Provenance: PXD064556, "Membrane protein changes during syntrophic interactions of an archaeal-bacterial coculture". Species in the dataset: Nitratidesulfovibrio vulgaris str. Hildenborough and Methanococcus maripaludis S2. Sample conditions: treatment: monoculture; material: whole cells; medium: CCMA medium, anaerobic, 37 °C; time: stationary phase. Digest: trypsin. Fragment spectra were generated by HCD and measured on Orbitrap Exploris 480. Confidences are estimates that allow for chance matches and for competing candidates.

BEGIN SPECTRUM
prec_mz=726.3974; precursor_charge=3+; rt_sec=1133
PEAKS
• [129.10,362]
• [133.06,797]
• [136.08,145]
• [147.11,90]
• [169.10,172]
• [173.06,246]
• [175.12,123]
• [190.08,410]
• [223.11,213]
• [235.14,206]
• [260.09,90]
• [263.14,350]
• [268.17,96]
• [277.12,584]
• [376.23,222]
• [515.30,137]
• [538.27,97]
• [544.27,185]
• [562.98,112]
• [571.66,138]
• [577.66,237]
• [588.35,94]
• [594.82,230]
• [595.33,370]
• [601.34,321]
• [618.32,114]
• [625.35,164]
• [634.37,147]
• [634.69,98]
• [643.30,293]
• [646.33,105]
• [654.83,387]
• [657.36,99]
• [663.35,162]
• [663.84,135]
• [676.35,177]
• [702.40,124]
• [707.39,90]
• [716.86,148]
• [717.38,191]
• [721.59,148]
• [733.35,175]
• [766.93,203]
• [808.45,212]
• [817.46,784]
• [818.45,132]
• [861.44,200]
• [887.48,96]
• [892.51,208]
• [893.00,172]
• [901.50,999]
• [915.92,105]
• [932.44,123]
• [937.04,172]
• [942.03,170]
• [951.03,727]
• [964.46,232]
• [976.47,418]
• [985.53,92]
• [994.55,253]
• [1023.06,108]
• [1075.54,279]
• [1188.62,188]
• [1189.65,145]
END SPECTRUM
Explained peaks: 133.06 [y1], 190.08 [y2], 277.12 [y3], 544.27 [y6], 707.39 [b6], 588.35 [b10++], 702.40 [b12++], 766.93 [b13++], 817.46 [b14++], 901.50 [b16++], 951.03 [b17++], 994.55 [b18++], 1023.06 [b19++], 173.06 [y2-NH3], 260.09 [y3-NH3], 515.30 [b9-H2O++], 808.45 [b14-H2O++], 892.51 [b16-H2O++], 893.00 [b16-NH3++], 942.03 [b17-H2O++], 169.10 [internal-PA], 268.17 [internal-PAV]
Proposed peptide: VRHGEKLNLKDIETPAVSGN - 90%
Modifications: none; Molecular formula: C93H157N29O31; Theoretical neutral mass: 2176.1600 Da; Mass error: +4.7 ppm; Matched intensity: 46%; Bond coverage: 9 of 19; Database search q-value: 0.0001; From protein: ABC transporter ATPase subunit (MMP0272, Q6M0J8); Protein's organism: Methanococcus maripaludis; Measured neutral mass: 2176.170 Da; Residues whose order the peaks leave open: V1-K6, L7-K10, D11-I12, P15-A16